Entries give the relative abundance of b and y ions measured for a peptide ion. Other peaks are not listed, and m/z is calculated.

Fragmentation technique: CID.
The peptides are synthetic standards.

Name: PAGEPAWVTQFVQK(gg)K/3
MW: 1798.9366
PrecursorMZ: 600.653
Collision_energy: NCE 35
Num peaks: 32
169.097 1 b2
195.129 1 y2 2+
226.119 4 b3
308.692 4 y4 2+
355.161 61 b4
382.227 8 y5 2+
389.251 28 y2
446.256 56 y6 2+
452.214 3 b5
496.780 68 y7 2+
517.309 55 y3
523.251 43 b6
546.314 19 y8 2+
616.378 86 y4
639.354 10 y9 2+
674.872 2 y10 2+
709.330 98 b7
723.399 47 y11 2+
763.446 100 y5
787.920 5 y12 2+
808.399 90 b8
816.431 65 y13 2+
827.423 9 b14 2+
851.949 46 y14 2+
891.505 36 y6
909.446 10 b9
992.552 36 y7
1037.505 27 b10
1091.621 7 y8
1184.573 10 b11
1283.642 2 b12
1411.700 1 b13

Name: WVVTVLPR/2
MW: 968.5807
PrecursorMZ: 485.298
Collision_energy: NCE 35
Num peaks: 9
242.666 1 y4 2+
272.172 10 y2
286.155 43 b2
342.724 1 y6 2+
385.256 41 y3
585.372 44 y5
684.440 100 y6
698.424 5 b6
783.509 2 y7

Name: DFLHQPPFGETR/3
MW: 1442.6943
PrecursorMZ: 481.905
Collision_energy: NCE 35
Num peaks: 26
175.119 3 y1
231.619 1 y4 2+
263.103 14 b2
276.167 6 y2
321.156 2 b5 2+
353.680 15 y6 2+
369.682 10 b6 2+
376.187 2 b3
402.206 35 y7 2+
405.209 6 y3
418.208 35 b7 2+
462.231 57 y4
466.235 2 y8 2+
491.743 17 b8 2+
513.246 3 b4
520.253 5 b9 2+
534.765 9 y9 2+
584.775 4 b10 2+
591.307 100 y10 2+
609.299 28 y5
641.304 22 b5
664.841 1 y11 2+
706.352 17 y6
738.357 8 b6
803.405 4 y7
931.463 2 y8

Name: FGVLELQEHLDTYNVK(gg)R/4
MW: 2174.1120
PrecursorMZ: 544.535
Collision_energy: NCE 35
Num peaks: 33
175.119 2 y1
205.097 11 b2
258.666 7 y3 2+
304.166 11 b3
315.688 6 y4 2+
397.219 4 y5 2+
417.257 35 y2
447.743 7 y6 2+
463.569 2 y10 3+
505.257 2 y7 2+
506.255 4 y11 3+
516.325 28 y3
527.272 6 b9 2+
561.799 2 y8 2+
583.814 1 b10 2+
586.964 20 y13 3+
624.659 100 y14 3+
630.368 27 y4
641.327 8 b11 2+
657.681 47 y15 3+
659.376 5 b6
667.674 3 b16 3+
676.688 27 y16 3+
691.851 35 b12 2+
694.849 5 y10 2+
758.879 10 y11 2+
773.383 4 b13 2+
787.435 1 b7
793.432 3 y5
815.421 9 y12 2+
830.404 21 b14 2+
879.942 5 y13 2+
936.484 4 y14 2+

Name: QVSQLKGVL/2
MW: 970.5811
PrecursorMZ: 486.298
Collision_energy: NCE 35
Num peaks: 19
228.134 30 b2
231.170 5 y2
288.192 7 y3
315.166 5 b3
329.218 5 y6 2+
342.706 4 b6 2+
371.216 7 b7 2+
372.734 84 y7 2+
416.287 42 y4
420.751 81 b8 2+
422.269 4 y8 2+
443.225 7 b4
529.371 33 y5
556.309 9 b5
657.429 7 y6
684.404 7 b6
741.425 7 b7
744.461 100 y7
840.494 42 b8

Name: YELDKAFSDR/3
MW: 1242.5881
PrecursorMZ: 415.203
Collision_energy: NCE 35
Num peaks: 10
175.119 1 y1
293.113 15 b2
362.193 5 y6 2+
377.178 5 y3
406.197 3 b3
419.706 2 y7 2+
476.248 100 y8 2+
524.246 4 y4
540.770 12 y9 2+
595.283 4 y5

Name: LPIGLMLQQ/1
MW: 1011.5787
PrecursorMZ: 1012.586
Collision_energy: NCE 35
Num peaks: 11
381.250 5 b4
388.219 1 y3
494.334 7 b5
519.260 3 y4
625.374 47 b6
632.344 2 y5
689.365 11 y6
738.458 43 b7
802.449 9 y7
866.517 100 b8
899.502 10 y8